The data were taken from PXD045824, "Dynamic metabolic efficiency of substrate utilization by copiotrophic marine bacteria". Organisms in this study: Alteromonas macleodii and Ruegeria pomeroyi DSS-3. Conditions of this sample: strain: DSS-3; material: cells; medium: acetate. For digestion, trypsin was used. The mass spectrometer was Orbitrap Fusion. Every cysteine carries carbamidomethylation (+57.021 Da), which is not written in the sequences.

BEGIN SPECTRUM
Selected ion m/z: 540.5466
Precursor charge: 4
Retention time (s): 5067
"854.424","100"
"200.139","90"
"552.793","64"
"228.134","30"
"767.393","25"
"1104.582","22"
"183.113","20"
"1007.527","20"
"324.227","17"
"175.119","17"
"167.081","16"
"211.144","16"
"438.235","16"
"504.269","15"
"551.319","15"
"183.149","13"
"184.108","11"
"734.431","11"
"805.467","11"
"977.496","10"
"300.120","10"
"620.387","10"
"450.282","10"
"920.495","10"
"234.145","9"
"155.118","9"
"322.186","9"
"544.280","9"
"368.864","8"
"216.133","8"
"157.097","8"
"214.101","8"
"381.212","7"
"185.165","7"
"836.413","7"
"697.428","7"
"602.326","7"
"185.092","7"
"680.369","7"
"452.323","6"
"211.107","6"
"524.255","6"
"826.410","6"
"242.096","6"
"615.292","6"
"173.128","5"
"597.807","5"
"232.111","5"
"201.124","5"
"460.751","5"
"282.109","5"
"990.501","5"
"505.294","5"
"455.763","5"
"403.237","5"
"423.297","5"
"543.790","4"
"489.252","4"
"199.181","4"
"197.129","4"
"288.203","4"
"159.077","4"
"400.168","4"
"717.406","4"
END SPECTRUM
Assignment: QMSASKPLLVPSDANGLKFR
Confidence: 99%
Competing matches: none close
Modifications: none
Theoretical neutral mass: 2158.1569 Da
Precursor mass error: +0.2 ppm
Intensity explained: 38%
Cleavages seen: 10 of 19
Protein's organism: Ruegeria pomeroyi
Residues whose order the peaks leave open: Q1-L9, G16-L17
Peak assignments: 175.119 is y1 | 232.111 is a2 | 242.096 is b2-H2O | 282.109 is int PSD-H2O | 300.120 is int PSD | 322.186 is y2 | 324.227 is int PLL | 368.864 is y10+++ | 400.168 is b4-H2O | 403.237 is y7++ | 423.297 is int PLLV | 450.282 is y3 | 452.323 is int KPLL | 460.751 is y8++ | 504.269 is y9++ | 543.790 is y10-H2O++ | 544.280 is y10-NH3++ | 552.793 is y10++ | 602.326 is y11++ | 615.292 is b6-H2O | 620.387 is y5 | 717.406 is y6-NH3 | 734.431 is y6 | 805.467 is y7 | 826.410 is b8-NH3 | 920.495 is y8 | 990.501 is y9-NH3 | 1007.527 is y9 | 1104.582 is y10
Probable co-eluting peptide: NLSSELGFSK (2+), giving 228.134 is b2 | 234.145 is y2 | 381.212 is y3 | 438.235 is y4 | 551.319 is y5 | 767.393 is y7 | 854.424 is y8